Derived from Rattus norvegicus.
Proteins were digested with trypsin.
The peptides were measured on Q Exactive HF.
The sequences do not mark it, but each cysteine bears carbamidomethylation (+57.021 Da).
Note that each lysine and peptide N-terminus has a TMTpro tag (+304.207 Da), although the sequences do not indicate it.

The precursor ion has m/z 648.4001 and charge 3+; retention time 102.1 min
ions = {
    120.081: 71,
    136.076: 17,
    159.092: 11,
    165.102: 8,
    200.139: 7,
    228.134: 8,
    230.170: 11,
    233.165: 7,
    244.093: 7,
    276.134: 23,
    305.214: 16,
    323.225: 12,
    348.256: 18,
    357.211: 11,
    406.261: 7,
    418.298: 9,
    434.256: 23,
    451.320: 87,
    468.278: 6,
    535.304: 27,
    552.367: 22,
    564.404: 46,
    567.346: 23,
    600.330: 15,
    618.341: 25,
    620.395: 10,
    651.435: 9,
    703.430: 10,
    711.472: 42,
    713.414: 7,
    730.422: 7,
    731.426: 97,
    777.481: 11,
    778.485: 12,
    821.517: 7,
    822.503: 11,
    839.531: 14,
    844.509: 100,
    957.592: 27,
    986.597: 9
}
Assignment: EPSILLFQFIK (prob. 0.99)
Modifications: only the fixed ones | Theoretical neutral mass: 1942.1789 Da | Mass error: -0.2 ppm | Matched intensity: 72% | From protein: Protein RIC1 homolog (Ric1, A0ABK0L4L7) | Location: 397-407 | Protein's organism: Rattus norvegicus | Precursor neutral mass: 1942.178 Da | Residues the ladder does not order: P2-S3
Assigned peaks: immonium F = 120.081, int. FQ = 276.134, intact tag = 305.214, a1 = 406.261, b1 = 434.256, y1 = 451.320, y2 = 564.404, b3-H2O = 600.330, b3 = 618.341, a4 = 703.430, y3 = 711.472, b4-H2O = 713.414, b4 = 731.426, y4-H2O = 821.517, y4-NH3 = 822.503, y4 = 839.531, b5 = 844.509, b6 = 957.592, y5 = 986.597